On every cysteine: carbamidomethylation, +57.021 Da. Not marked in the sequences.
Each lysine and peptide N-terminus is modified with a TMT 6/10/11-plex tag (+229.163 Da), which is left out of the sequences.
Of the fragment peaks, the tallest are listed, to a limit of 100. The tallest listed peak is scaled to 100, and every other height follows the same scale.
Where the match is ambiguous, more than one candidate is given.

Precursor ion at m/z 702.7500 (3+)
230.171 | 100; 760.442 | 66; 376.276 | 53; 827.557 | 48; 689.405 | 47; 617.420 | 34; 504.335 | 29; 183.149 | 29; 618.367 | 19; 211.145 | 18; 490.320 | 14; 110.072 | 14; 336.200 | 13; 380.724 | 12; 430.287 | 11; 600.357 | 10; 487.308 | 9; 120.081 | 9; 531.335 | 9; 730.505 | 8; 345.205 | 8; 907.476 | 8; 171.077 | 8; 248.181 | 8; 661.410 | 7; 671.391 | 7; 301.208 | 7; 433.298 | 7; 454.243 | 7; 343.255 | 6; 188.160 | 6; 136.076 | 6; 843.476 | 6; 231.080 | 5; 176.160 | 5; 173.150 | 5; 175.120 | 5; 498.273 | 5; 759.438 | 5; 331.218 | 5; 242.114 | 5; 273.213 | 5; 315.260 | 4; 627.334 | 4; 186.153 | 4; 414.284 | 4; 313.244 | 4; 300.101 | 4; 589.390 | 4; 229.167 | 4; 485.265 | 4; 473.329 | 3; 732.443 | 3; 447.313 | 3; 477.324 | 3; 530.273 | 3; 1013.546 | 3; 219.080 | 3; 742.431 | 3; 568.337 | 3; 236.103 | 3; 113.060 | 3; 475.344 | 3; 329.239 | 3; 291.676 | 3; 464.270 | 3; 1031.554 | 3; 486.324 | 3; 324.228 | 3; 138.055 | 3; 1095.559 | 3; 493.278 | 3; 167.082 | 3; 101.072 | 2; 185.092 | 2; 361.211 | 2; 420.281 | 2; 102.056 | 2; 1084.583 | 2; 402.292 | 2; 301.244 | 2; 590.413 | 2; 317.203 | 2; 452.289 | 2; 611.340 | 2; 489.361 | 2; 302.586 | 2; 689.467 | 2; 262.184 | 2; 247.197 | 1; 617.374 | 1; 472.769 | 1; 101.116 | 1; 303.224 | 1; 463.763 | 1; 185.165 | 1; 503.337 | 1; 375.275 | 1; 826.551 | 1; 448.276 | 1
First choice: TVTSAAM[+15.9949]TSALPIIQK
Match confidence: 0.99
PTMs: oxidation on M7 | Calculated mass: 2105.2172 Da | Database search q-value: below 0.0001 | Protein match: Perilipin-2 (Plin2, P43883) | Residues whose order the peaks leave open: T8-S9, A10-L11
Assigned peaks: [(376.276, "y1 +K"), (504.335, "y2 +Q"), (617.420, "y3 +I"), (730.505, "y4 +I"), (827.557, "y5 +P"), (414.284, "y5²⁺"), (331.218, "b1 +T"), (430.287, "b2 +V"), (531.335, "b3 +T"), (618.367, "b4 +S"), (689.405, "b5 +A"), (760.442, "b6 +A"), (907.476, "b7 +M[+15.9949]"), (1095.559, "b9 +TS"), (486.324, "y2-H2O"), (487.308, "y2-NH3"), (600.357, "b4-H2O"), (671.391, "b5-H2O"), (742.431, "b6-H2O"), (843.476, "b7-CH4SO"), (1031.554, "b9-CH4SO"), (303.224, "a1"), (402.292, "a2"), (503.337, "a3"), (661.410, "a5"), (732.443, "a6"), (183.149, "int LP-CO"), (211.145, "int LP"), (219.080, "int AM[+15.9949]"), (324.228, "int LPI"), (452.289, "int PIIQ"), (101.072, "Imm-Q"), (230.171, "intact tag")]

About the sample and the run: Sample organism: Mus musculus. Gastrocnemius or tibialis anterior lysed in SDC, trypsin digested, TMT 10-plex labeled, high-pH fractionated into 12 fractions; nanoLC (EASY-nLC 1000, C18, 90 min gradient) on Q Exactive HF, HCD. The sample: material: skeletal muscle. The protein sample was treated with trypsin for digestion. Acquisition instrument: Q Exactive HF.